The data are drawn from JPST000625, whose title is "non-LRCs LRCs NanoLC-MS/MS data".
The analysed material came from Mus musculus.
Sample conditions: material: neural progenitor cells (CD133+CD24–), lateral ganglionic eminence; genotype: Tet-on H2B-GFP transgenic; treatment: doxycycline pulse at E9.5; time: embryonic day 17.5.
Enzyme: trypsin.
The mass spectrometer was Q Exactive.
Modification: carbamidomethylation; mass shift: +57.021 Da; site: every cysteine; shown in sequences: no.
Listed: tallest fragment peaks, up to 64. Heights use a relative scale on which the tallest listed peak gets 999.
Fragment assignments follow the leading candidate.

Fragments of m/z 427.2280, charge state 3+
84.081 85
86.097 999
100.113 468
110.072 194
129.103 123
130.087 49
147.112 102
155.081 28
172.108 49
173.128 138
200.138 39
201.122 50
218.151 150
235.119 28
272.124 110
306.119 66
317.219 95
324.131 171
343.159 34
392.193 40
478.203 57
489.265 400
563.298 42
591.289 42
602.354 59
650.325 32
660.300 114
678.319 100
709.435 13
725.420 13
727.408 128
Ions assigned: 147.112 = y1 +K | 218.151 = y2 +A | 317.219 = y3 +V | 489.265 = y5 +GD | 602.354 = y6 +I | 324.131 = b3 +GEH | 478.203 = b5 +PG | 591.289 = b6 +L | 678.319 = b7 +S | 129.103 = y1-H2O | 130.087 = y1-NH3 | 200.138 = y2-H2O | 201.122 = y2-NH3 | 306.119 = b3-H2O | 660.300 = b7-H2O | 650.325 = a7 | 155.081 = internal PG | 235.119 = internal HP | 272.124 = internal GDV | 343.159 = internal GDVA | 84.081 = imm(K-NH3) | 86.097 = imm(L/I) | 110.072 = imm(H)
Candidates, best first: {"GEHPGLSIGDVAK": "99%"}
Share of listed intensity explained: 78%
Cleavages seen: 8 of 12
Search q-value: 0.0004
Protein's organism: Mus musculus
Precursor neutral mass: 1278.662 Da